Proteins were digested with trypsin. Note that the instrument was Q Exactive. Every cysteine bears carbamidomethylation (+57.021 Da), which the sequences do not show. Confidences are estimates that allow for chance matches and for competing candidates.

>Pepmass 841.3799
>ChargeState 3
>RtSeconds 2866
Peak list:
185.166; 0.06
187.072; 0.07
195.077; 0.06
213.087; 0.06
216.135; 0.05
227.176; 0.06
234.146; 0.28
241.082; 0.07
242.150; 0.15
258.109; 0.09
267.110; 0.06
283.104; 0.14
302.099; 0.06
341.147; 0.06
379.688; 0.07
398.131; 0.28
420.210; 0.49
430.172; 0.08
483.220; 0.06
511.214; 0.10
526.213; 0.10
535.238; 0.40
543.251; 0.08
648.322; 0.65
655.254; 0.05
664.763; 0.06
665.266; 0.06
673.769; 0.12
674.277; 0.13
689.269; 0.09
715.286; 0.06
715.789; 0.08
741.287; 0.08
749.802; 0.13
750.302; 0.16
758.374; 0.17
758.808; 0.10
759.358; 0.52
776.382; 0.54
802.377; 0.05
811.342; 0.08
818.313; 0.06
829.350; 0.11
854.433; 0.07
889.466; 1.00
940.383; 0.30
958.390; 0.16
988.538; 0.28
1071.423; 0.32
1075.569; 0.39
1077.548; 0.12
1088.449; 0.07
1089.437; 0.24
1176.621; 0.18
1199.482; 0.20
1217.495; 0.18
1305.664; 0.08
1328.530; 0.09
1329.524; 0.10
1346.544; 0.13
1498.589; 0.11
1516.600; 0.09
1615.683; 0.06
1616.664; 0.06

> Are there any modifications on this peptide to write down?
No, none.

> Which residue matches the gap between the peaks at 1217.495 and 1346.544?
Gap: 129.049 | Match: glutamate (E) | Residue mass: 129.043

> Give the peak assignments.
y8 = 889.466, y6 = 648.322, y7 = 776.382, y7-NH3 = 759.358, y4 = 420.210, y5 = 535.238, y10 = 1075.569, b9-H2O = 1071.423, b8-H2O = 940.383, y2 = 234.146, b4-H2O = 398.131, y9 = 988.538, b9 = 1089.437, b10-H2O = 1199.482, b10 = 1217.495, y11 = 1176.621, y7-H2O = 758.374, b8 = 958.390, int(IQ) = 242.150, b3-H2O = 283.104, b11 = 1346.544, b6-H2O = 674.277, b11++ = 673.769, b7 = 829.350, int(HEMQ) = 526.213, b11-NH3 = 1329.524, b5-H2O = 511.214, b13-H2O++ = 758.808, b13-H2O = 1516.600, b11-H2O = 1328.530, int(QE) = 258.109, b12-NH3++ = 715.789, y12 = 1305.664, b7-H2O = 811.342, int(YHE) = 430.172, b2 = 187.072, y7-H2O++ = 379.688, b12-H2O++ = 715.286, b11-NH3++ = 665.266, int(HE) = 267.110, b14-H2O = 1615.683, b11-H2O++ = 664.763, b14-NH3 = 1616.664, int(DGE) = 302.099, y2-H2O = 216.135

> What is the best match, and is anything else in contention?
EGNDLYHEMQETSVIQLDGESK
Assignment confidence: near certain, 99%

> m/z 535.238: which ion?
The signal at m/z 535.238 corresponds to y5, namely the last 5 residues (DGESK), charge 1+.

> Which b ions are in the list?
b2, b7, b8, b9, b10 and b11.

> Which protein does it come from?
ATP synthase subunit beta (FUG_LOCUS72795, A0A2H3GBT1, Gibberella zeae), residues 226 to 247.